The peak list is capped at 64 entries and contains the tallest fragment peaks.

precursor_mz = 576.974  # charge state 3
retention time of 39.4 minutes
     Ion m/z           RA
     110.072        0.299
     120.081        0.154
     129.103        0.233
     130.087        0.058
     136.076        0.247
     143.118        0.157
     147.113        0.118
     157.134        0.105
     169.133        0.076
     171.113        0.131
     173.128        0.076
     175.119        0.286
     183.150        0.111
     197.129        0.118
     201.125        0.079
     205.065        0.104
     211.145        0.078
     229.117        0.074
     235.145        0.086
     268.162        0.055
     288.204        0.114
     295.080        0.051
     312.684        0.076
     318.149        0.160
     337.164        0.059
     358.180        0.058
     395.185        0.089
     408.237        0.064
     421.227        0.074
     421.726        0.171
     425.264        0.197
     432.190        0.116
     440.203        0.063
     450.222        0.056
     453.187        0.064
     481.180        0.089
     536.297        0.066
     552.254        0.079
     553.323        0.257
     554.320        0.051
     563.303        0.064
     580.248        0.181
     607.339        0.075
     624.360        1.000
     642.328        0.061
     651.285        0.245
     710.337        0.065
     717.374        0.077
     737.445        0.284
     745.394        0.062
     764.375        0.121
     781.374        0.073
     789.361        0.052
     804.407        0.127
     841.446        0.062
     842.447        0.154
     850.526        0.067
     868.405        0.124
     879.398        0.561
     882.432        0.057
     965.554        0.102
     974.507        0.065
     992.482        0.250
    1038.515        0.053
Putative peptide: GGDNHVAIDLIAQHIR, 0.99
Modified residues: none; Chemical formula: C74H121N25O23; Calculated monoisotopic mass: 1727.9067 Da; Explained intensity: 59%; Cleavages seen: 11 of 15; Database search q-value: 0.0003; Precursor neutral mass: 1727.900 Da
Marked peaks: 624.360 -> y(5), 879.398 -> b(9), 110.072 -> imm(H), 175.119 -> y(1), 737.445 -> y(6), 553.323 -> y(4), 992.482 -> b(10), 651.285 -> b(7), 425.264 -> y(3), 580.248 -> b(6), 143.118 -> int. VA-CO, 171.113 -> int. VA, 764.375 -> b(8), 288.204 -> y(2), 965.554 -> y(8), 481.180 -> b(5), 552.254 -> a(6), 201.125 -> int. ID-CO, 312.684 -> y(5)^2, 607.339 -> y(5)-NH3, 229.117 -> int. ID, 850.526 -> y(7), 536.297 -> y(4)-NH3, 408.237 -> y(3)-NH3, 453.187 -> a(5), 440.203 -> b(9)^2, 337.164 -> int. AQH

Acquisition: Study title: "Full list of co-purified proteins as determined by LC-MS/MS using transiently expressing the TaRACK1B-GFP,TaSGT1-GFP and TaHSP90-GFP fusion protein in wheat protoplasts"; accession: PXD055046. Sample source (organism): Triticum aestivum. GFP-tagged wheat proteins TaRACK1B, TaSGT1 and TaHSP90 were transiently expressed in wheat protoplasts and immunoprecipitated to identify their co-purifying interacting proteins by LC-MS/MS. Each run holds the pull-down of one bait protein. Sample details: material: protoplasts; genotype: transient expression of TaSGT1-GFP; treatment: bait TaSGT1-GFP; time: 16 h after transfection; extract: immunoprecipitation eluate. Proteins were proteolysed with trypsin. Fragmentation was carried out by HCD.